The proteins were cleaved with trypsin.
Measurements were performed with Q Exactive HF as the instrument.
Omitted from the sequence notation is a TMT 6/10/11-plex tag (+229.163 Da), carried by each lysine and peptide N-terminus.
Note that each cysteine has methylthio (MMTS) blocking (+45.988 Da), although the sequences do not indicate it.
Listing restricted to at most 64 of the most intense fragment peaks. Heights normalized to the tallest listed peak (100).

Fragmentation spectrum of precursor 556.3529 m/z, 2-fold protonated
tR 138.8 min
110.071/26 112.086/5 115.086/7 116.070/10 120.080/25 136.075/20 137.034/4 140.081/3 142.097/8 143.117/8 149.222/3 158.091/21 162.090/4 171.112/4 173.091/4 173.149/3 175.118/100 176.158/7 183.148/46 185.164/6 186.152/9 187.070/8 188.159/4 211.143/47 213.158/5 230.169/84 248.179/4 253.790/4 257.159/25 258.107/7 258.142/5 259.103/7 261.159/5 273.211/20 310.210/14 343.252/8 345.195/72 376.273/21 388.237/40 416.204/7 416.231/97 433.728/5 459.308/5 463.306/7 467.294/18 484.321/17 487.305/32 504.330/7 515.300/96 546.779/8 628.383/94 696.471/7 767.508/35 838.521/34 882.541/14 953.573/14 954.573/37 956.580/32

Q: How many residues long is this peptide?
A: 8 residues.

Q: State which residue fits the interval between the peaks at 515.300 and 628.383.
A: The gap comes to 113.083. The residue that fits is leucine or isoleucine (L/I), residue mass 113.084.

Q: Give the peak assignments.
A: 175.118 (y1) | 416.231 (b2) | 515.300 (b3) | 628.383 (b4) | 230.169 (cleaved tag) | 345.195 (b1) | 211.143 (internal LP) | 183.148 (internal LP-CO) | 388.237 (a2) | 767.508 (y7) | 838.521 (b6) | 487.305 (a3) | 257.159 (y2-NH3) | 158.091 (y1-NH3) | 467.294 (y4-NH3) | 484.321 (y4) | 310.210 (internal VLP) | 143.117 (internal AV-CO) | 696.471 (y6) | 185.164 (internal VL-CO) | 112.086 (imm(R-NH3)) | 213.158 (internal VL) | 171.112 (internal AV)

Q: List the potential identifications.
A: DAVLPLVR
Estimated probability: 99%

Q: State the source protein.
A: Ras GTPase-activating protein 2 (Rasa2, P58069, Mus musculus), residues 358 to 365; the same sequence is also encoded elsewhere (other genes: 1).

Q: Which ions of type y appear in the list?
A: y1, y4, y6 and y7.

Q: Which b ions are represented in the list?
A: b1, b2, b3, b4 and b6.